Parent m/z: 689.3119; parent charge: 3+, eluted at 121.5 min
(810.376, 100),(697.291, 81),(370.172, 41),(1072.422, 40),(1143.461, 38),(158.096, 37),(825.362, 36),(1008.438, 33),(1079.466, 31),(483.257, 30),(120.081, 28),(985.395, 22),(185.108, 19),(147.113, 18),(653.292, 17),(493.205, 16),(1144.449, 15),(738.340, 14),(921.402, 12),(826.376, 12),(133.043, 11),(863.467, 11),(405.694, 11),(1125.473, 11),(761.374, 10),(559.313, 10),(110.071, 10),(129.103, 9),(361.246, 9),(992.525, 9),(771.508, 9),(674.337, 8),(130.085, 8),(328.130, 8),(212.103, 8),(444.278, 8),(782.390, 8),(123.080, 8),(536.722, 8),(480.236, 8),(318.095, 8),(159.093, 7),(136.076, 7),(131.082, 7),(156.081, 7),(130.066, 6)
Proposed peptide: (+26.02)-WDPTGNLLASC(+57.02)SDDM(+15.99)TLK
Confidence: 85%
Mods: an acetaldehyde adduct on the N-terminus, carbamidomethylation on C11 and oxidation on M15 | Monoisotopic mass: 2064.9132 Da | Cleavages seen: 10 of 17 | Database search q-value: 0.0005 | From protein: F-box-like/WD repeat-containing protein TBL1XR1 (Tbl1xr1, Q8BHJ5) | Location: 357-374 | Neutral mass: 2064.914 Da | Stretches of unproven order: W1-D2, P3-N6, D13-M15, T16-L17
Assigned peaks: y1+ +K = 147.113, y3+ +TL = 361.246, y6+ +DDM(+15.99) = 738.340, y7+ +S = 825.362, y8+ +C(+57.02) = 985.395, y8++ = 493.205, y9+ +S = 1072.422, y9++ = 536.722, y10+ +A = 1143.461, b2+ +(+26.02)-WD = 328.130, b6+ = 697.291, b7+ +L = 810.376, y1-H2O+ = 129.103, y1-NH3+ = 130.085, y4-CH4SO+ = 444.278, y6-CH4SO+ = 674.337, y8-CH4SO+ = 921.402, y10-CH4SO+ = 1079.466, y10-H2O+ = 1125.473, a1+ = 185.108, int(SDD) = 318.095, int(PTGN) = 370.172, int(PTGNL) = 483.257, immonium C(cam) = 133.043, immonium W = 159.093

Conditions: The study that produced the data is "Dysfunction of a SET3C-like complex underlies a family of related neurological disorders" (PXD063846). Biological source: Mus musculus. Conditions of this sample: strain: Flp-In T-REx 293; material: cells; genotype: TBLR1 knockout; treatment: bait: wild-type TBLR1-mCherry. Digest: trypsin. Which fragmentation method? HCD.